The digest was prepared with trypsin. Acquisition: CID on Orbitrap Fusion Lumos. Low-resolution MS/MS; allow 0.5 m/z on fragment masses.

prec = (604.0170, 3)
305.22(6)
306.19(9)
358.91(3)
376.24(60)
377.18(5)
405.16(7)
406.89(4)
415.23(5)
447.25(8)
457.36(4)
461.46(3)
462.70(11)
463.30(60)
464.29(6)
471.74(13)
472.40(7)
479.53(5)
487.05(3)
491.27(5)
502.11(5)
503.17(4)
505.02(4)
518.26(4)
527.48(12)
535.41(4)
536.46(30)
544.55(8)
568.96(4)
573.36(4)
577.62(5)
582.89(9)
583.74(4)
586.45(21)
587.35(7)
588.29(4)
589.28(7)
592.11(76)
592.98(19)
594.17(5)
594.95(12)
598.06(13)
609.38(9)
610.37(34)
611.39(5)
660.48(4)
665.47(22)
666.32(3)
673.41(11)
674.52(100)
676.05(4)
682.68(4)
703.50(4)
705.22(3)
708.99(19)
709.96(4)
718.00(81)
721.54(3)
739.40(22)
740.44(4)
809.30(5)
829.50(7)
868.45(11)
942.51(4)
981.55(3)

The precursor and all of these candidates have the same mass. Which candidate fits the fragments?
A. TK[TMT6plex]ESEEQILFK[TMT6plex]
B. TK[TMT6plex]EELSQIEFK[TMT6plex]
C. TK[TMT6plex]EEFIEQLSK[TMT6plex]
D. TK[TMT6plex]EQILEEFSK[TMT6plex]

D, i.e. TK[TMT6plex]EQILEEFSK[TMT6plex].

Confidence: 99%
Ion assignments:
674.52 → b9^2
718.00 → b10^2
592.11 → b8-H2O^2
463.30 → y2
376.24 → y1
610.37 → y3
536.46 → b7^2
665.47 → b9-H2O^2
739.40 → y4
708.99 → b10-H2O^2
471.74 → b6^2
598.06 → p-H2O^3
527.48 → b7-H2O^2
462.70 → b6-H2O^2
868.45 → y5
306.19 → y3^2
829.50 → b5
464.29 → y2 isotope
415.23 → b5^2
491.27 → y6^2
377.18 → y1 isotope
611.39 → y3 isotope
942.51 → b6
740.44 → y4 isotope
981.55 → y6